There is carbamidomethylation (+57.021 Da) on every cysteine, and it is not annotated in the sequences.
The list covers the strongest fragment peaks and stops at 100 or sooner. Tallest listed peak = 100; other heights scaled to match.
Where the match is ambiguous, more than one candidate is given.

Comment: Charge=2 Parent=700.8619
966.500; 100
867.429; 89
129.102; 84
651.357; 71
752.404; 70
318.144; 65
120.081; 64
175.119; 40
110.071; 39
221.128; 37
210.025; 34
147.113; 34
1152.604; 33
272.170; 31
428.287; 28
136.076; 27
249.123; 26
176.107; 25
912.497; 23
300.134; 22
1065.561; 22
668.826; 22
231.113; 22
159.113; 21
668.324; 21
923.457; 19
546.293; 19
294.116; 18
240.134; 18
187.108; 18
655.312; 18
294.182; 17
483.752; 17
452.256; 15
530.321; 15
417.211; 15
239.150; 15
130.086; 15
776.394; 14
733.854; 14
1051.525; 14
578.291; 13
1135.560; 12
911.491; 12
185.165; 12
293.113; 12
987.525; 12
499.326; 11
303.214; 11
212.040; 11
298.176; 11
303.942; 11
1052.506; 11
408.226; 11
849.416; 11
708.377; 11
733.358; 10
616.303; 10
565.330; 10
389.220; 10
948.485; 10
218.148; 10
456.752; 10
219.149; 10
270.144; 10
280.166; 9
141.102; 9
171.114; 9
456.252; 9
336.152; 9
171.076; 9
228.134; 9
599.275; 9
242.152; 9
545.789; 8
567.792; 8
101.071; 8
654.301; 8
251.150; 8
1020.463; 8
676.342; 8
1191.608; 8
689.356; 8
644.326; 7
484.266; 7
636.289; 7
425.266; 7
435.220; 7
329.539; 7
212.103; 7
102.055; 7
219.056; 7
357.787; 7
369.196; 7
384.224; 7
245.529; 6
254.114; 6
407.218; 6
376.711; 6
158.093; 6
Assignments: 102.055 (imm E) | 110.071 (imm H) | 120.081 (imm F) | 158.093 (y1-17) | 159.113 (int(SV-28)) | 175.119 (y1) | 187.108 (int(SV)) | 221.128 (a2) | 231.113 (b2-18) | 249.123 (b2) | 251.150 (int(HL)) | 318.144 (b3-18) | 336.152 (b3) | 376.711 (y6^2) | 417.211 (b4-18) | 425.266 (y3) | 435.220 (b4) | 483.752 (y8^2) | 567.792 (y10-18^2) | 651.357 (y5) | 752.404 (y6) | 849.416 (y7-18) | 867.429 (y7) | 948.485 (y8-18) | 966.500 (y8) | 1065.561 (y9) | 1135.560 (y10-17) | 1152.604 (y10)
Best hit: FTSVVDTPEHLR, probability 0.99
Chemical formula: C62H97N17O20 | Explained intensity: 46% | Cleavages seen: 8 of 11 | Protein: Nebulin (Neb, A0A571BF58) | Position in protein: 6211-6222 | Measured neutral mass: 1399.709 Da | Residues whose order the peaks leave open: F1-T2, P8-E9, H10-L11

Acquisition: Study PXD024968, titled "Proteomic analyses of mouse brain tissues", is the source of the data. Sample source (organism): Mus musculus. Proteins were proteolysed with trypsin. Recorded with HCD fragmentation (instrument: Q Exactive HF).